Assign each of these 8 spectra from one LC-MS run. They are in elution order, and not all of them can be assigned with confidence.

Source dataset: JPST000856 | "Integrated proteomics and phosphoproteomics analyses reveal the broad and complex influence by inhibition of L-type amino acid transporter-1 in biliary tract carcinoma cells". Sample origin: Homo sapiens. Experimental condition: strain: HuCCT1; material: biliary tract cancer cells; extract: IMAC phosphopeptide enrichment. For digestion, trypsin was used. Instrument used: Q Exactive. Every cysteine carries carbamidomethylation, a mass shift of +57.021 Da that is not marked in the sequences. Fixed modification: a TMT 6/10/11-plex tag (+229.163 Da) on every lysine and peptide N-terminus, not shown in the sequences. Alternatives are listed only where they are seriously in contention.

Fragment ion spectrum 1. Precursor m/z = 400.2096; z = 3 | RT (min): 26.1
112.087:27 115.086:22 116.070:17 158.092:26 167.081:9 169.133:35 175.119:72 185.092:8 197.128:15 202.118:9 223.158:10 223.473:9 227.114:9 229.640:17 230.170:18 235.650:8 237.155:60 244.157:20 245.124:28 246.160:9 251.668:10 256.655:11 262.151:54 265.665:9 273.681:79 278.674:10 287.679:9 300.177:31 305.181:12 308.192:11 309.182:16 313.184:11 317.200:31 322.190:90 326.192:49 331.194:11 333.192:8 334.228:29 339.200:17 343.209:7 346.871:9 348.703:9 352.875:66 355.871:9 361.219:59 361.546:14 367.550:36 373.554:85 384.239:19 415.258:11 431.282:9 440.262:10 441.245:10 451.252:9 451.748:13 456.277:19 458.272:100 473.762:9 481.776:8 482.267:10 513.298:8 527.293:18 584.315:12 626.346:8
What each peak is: 458.272 y4, 322.190 b4-H3PO4++, 175.119 y1, 237.155 b2++, 361.219 y3, 262.151 y2, 367.550 parent-H3PO4+++, 169.133 int(PV-CO), 317.200 b1, 245.124 y2-NH3, 112.087 imm. R-NH3, 158.092 y1-NH3, 456.277 b2-NH3, 527.293 y5-H3PO4, 230.170 whole tag, 229.640 y4++, 197.128 int(PV), 278.674 b3-H2O++, 441.245 y4-NH3, 440.262 y4-H2O, 287.679 b3++, 343.209 y3-H2O
Likeliest peptide: SRTS(ph)PVSR - very high
Elemental formula: C43[13C]4H85N15[15N]O18P; Theoretical neutral mass: 1197.6070 Da; Precursor neutral mass: 1197.607 Da; Residues whose order the peaks leave open: none

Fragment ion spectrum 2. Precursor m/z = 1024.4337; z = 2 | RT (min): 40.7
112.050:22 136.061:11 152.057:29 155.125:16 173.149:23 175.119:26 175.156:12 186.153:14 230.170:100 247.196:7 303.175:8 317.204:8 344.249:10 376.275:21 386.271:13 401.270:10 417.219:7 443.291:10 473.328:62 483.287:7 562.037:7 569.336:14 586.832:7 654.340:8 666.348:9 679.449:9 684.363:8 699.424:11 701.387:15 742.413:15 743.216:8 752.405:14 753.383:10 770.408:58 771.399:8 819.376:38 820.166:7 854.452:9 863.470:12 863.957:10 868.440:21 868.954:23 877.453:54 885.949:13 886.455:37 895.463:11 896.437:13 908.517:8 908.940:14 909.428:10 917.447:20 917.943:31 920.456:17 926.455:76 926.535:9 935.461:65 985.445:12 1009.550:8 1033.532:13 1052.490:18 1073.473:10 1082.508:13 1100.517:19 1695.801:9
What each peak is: 230.170 whole tag, 770.408 b5-H3PO4, 819.376 y7, 175.119 y1, 701.387 b4, 569.336 b3-H2O, 1082.508 y10-H3PO4, 386.271 b1, 985.445 y9-H3PO4, 684.363 b4-NH3, 303.175 y2, 417.219 y3, 483.287 b2-NH3
Likeliest peptide: RNSNS(ph)PPS(ph)PSSMNQR - very high
Elemental formula: C72[13C]4H129N26[15N]O33P2S; Theoretical neutral mass: 2046.8547 Da; Precursor neutral mass: 2046.853 Da; Residues whose order the peaks leave open: N2-N4, S5-S8, P9-M12

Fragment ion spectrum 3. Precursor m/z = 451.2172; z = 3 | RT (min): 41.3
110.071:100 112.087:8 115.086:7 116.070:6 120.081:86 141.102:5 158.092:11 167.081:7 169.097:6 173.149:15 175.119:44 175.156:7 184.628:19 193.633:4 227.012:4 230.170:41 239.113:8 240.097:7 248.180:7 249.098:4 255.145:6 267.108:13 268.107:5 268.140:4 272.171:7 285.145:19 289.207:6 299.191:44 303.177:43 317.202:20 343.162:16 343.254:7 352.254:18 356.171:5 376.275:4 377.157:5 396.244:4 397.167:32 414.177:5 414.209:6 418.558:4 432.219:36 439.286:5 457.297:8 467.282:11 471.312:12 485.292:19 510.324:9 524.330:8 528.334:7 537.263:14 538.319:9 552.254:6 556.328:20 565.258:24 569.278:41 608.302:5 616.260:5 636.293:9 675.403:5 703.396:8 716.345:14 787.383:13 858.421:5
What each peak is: 110.071 imm. H, 120.081 imm. F, 175.119 y1, 303.177 y2, 569.278 y4, 230.170 whole tag, 432.219 y3, 397.167 b1, 565.258 b3, 285.145 y4++, 716.345 y5, 537.263 a3, 787.383 y6, 267.108 int(HE), 467.282 b3-H3PO4, 158.092 y1-NH3, 636.293 b4, 538.319 b4-H3PO4, 239.113 int(HE-CO), 112.087 imm. R-NH3, 414.209 y3-H2O, 552.254 y4-NH3, 169.097 int(PA), 608.302 a4, 141.102 int(PA-CO), 356.171 int(AFH), 858.421 y7, 414.177 int(FHE), 418.558 parent-H3PO4+++, 249.098 int(HE-H2O), 396.244 b2-H3PO4
Likeliest peptide: S(ph)PAAFHEQR - very high
Elemental formula: C53[13C]4H88N16[15N]O19P; Theoretical neutral mass: 1350.6285 Da; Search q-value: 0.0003; Precursor neutral mass: 1350.630 Da; Residues whose order the peaks leave open: none

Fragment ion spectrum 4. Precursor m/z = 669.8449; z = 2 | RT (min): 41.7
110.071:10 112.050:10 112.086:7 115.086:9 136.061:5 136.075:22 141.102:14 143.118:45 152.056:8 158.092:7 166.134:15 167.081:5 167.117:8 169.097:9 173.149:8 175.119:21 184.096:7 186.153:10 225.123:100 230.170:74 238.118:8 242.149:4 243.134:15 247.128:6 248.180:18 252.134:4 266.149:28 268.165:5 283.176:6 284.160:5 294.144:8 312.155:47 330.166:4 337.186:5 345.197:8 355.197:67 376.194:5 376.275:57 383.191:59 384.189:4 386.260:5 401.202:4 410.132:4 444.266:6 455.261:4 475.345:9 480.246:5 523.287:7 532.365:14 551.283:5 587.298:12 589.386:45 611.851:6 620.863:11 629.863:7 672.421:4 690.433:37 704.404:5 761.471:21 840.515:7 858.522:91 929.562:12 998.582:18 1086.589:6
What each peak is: 230.170 whole tag, 376.275 y1, 589.386 y4, 532.365 y3, 620.863 parent-H3PO4++, 110.071 imm. H, 475.345 y2, 523.287 b3-H3PO4
Likeliest peptide: HS(ph)SEGGVK - low; alternatively HSS(ph)EGGVK - very low
The fragments leave the site open.
Precursor neutral mass: 1337.675 Da

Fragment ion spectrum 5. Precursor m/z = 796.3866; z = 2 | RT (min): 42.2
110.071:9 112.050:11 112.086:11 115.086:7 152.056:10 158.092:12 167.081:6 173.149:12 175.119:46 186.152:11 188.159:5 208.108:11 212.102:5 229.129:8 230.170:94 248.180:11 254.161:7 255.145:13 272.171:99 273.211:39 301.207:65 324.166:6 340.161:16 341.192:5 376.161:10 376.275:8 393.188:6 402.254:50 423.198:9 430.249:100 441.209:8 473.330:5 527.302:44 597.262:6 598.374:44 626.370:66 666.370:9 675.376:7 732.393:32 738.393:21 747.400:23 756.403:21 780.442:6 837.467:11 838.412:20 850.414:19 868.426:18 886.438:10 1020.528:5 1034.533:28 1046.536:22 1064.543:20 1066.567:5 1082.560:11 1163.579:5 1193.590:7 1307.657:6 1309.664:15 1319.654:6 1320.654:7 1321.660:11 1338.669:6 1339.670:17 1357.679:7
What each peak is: 430.249 b2, 272.171 y2, 230.170 whole tag, 626.370 b4, 301.207 b1, 402.254 a2, 175.119 y1, 598.374 a4, 527.302 b3, 273.211 a1, 747.400 parent-H3PO4++, 1064.543 y11-H3PO4, 868.426 y9-H3PO4, 340.161 int(PGGQ), 255.145 y2-NH3, 158.092 y1-NH3, 112.086 imm. R-NH3, 837.467 b7, 441.209 int(PGGQT), 254.161 y2-H2O, 1193.590 y12-H3PO4, 780.442 b6, 1066.567 b9, 212.102 int(PGG), 341.192 y3-H3PO4
Likeliest peptide: AEPVPGGQTSS(ph)PR - very high
Elemental formula: C61[13C]4H108N18[15N]O25P; Theoretical neutral mass: 1590.7606 Da; Precursor neutral mass: 1590.759 Da; Residues whose order the peaks leave open: P5-G6, Q8-T9, S10-S11

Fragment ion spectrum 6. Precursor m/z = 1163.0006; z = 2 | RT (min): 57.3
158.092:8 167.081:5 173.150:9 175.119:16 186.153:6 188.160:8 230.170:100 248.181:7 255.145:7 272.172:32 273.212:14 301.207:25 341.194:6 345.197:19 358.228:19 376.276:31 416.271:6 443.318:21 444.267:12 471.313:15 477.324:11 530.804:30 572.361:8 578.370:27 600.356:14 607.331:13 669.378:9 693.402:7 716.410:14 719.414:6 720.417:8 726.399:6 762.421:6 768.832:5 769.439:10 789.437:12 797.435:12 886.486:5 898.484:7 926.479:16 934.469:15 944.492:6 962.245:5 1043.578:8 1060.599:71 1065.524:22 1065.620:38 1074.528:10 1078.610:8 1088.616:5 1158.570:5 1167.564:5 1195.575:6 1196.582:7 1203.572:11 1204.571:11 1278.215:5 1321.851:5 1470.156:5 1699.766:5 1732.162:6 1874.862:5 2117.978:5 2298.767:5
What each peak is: 230.170 whole tag, 376.276 y1, 578.370 y3, 301.207 b1, 443.318 a3, 358.228 b2, 926.479 b8-H3PO4, 471.313 b3, 934.469 y7-H3PO4, 600.356 b4, 273.212 a1, 797.435 b7-H3PO4, 1204.571 y10-H3PO4 13C, 1203.572 y10-H3PO4, 477.324 y2, 669.378 b5-H3PO4, 572.361 a4, 1196.582 b11-H3PO4 13C, 693.402 y4, 762.421 y5-H3PO4, 726.399 b6-H3PO4, 1195.575 b11-H3PO4
Likeliest peptide: AGLES(ph)GAEPGDGDS(ph)DTTK - very high
Elemental formula: C83[13C]8H149N21[15N]2O43P2; Theoretical neutral mass: 2323.9864 Da; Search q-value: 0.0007; Precursor neutral mass: 2323.987 Da; Residues whose order the peaks leave open: S5-S14

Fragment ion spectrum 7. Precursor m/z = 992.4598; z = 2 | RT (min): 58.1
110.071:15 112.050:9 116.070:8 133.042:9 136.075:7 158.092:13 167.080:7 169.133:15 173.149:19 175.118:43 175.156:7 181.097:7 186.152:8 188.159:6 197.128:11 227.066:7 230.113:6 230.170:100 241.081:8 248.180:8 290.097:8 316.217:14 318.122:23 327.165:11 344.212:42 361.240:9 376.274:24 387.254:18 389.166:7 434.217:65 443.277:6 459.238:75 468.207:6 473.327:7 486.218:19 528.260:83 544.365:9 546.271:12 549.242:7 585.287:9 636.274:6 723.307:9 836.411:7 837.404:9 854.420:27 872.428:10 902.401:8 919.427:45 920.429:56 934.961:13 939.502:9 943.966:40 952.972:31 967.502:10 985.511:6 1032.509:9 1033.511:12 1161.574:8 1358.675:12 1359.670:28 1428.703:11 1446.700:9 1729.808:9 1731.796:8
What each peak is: 230.170 whole tag, 528.260 b3-H3PO4, 459.238 b2, 434.217 y3, 919.427 y8, 175.118 y1, 344.212 b1, 854.420 b6-H3PO4, 318.122 y2-NH3, 486.218 int(PVSSD), 169.133 int(PV-CO), 316.217 a1, 158.092 y1-NH3, 1358.675 y12, 327.165 int(PTQ), 197.128 int(PV), 967.502 b7-H3PO4, 585.287 int(PVSSDV), 133.042 imm. C(cam), 1032.509 y9, 723.307 y6, 290.097 int(SSD), 902.401 y8-NH3, 389.166 int(VSSD), 549.242 y4, 636.274 y5, 230.113 int(TQ)
Likeliest peptide: NDS(ph)PTQIPVSSDVCR - low; alternatively NDSPT(ph)QIPVSSDVCR - low
The fragments leave the site open.
Precursor neutral mass: 1982.905 Da

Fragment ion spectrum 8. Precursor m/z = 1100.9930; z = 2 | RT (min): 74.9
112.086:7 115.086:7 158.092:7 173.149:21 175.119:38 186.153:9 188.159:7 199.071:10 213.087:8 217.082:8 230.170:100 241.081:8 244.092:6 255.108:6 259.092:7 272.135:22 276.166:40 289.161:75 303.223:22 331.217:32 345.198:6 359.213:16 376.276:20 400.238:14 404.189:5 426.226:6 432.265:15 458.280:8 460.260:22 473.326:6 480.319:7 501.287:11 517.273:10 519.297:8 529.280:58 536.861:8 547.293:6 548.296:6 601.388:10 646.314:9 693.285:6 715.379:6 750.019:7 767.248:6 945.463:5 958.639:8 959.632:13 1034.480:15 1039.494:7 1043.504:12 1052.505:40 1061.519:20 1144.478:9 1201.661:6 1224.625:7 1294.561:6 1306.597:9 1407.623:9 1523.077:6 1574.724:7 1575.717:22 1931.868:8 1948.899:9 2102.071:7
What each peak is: 230.170 whole tag, 289.161 y2, 529.280 b3-H2O, 175.119 y1, 331.217 b1, 272.135 y2-NH3, 303.223 a1, 460.260 b2, 432.265 a2, 1034.480 y9, 517.273 y4, 646.314 y5, 519.297 a3, 158.092 y1-NH3, 112.086 imm. R-NH3, 547.293 b3, 715.379 b5, 404.189 y3
Likeliest peptide: TESPAT(ph)AAETASEELDNR - low; alternatively TES(ph)PATAAETASEELDNR - low
The fragments leave the site open.
Precursor neutral mass: 2199.971 Da